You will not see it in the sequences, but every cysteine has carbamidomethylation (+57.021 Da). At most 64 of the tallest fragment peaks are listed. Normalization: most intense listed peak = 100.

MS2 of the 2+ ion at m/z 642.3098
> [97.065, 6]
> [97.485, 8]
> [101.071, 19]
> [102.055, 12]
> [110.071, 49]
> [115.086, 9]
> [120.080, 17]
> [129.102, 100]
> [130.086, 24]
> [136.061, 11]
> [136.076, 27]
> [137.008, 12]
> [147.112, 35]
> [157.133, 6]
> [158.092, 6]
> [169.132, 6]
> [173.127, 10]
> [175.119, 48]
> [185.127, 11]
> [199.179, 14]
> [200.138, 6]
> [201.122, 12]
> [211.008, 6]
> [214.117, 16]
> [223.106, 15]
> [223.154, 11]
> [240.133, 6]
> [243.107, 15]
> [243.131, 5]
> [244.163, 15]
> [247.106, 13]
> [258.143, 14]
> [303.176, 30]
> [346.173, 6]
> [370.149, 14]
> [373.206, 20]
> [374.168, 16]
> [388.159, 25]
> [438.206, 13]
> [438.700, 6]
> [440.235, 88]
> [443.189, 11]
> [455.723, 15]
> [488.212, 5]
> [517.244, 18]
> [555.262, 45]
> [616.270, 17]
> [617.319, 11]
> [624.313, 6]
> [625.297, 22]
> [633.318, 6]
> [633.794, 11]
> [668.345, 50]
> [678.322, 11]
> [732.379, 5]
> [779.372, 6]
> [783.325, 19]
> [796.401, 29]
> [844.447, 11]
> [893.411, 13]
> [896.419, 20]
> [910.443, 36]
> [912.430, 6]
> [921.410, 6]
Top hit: (pyro)-QYVNQLDHGAR (99%)
Modifications: cyclisation to pyroglutamate on the N-terminus
Elemental formula: C55H82N18O18
Error: -0.3 ppm
Share of listed intensity explained: 48%
Backbone bonds with an ion: 7 of 10
Organism: Macaca mulatta
Stretches of unproven order: Q1-V3, G9-A10
What each peak is:
| m/z | ion |
|---|---|
| 101.071 | Q immonium |
| 110.071 | H immonium |
| 136.076 | Y immonium |
| 158.092 | y1-NH3 |
| 175.119 | y1 |
| 214.117 | internal VN |
| 243.107 | internal NQ |
| 247.106 | a2 |
| 303.176 | y3 |
| 346.173 | a3 |
| 374.168 | b3 |
| 440.235 | y4 |
| 455.723 | y8^2 |
| 488.212 | b4 |
| 555.262 | y5 |
| 616.270 | b5 |
| 633.794 | p-NH3^2 |
| 668.345 | y6 |
| 779.372 | y7-NH3 |
| 796.401 | y7 |
| 893.411 | y8-NH3 |
| 910.443 | y8 |

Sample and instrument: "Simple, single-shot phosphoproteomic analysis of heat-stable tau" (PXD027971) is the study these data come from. The study covers Macaca mulatta and Rattus norvegicus. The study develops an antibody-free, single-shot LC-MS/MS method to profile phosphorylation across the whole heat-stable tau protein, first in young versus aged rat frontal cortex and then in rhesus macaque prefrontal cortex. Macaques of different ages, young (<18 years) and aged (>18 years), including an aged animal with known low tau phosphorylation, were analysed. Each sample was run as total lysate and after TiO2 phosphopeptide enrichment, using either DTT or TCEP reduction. Experimental condition: material: dorsolateral prefrontal cortex; time: 28.6 years of age; age group: aged; extract: heat-stable fraction, total lysate (unenriched). The proteins underwent trypsin digestion. Analysis was carried out on Q Exactive.